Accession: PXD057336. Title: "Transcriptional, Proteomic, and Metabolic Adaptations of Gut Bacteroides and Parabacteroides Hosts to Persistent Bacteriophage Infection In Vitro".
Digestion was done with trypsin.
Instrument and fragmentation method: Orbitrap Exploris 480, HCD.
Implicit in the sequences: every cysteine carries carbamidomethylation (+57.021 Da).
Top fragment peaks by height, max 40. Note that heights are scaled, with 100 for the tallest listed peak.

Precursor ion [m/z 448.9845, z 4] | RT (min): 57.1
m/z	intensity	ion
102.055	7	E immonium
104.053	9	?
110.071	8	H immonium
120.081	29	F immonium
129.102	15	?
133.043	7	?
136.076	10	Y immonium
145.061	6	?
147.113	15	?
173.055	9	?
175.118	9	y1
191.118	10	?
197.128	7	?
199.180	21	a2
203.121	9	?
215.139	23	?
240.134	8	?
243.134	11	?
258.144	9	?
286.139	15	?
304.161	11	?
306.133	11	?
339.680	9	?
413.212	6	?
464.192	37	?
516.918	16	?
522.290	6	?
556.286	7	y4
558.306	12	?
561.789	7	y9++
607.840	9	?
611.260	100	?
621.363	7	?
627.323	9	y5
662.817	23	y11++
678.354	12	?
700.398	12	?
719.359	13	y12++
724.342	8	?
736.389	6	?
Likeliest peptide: LLELSDEKTHAFYAR
Confidence in the match: high
PTMs: none; Formula: C81H125N21O25; Theoretical neutral mass: 1791.9155 Da; Precursor mass error: -3.7 ppm; Explained intensity: 26%; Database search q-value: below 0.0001; Residues the ladder does not order: L1-E3, S5-D6, E7-H10, F12-A14
Probably mixed in: DGLFCER, 2+, precursor 448.70. Ions: b2 = 173.055, b3 = 286.139, y2 = 304.161, y3 = 464.192, y4 = 611.260, y5 = 724.342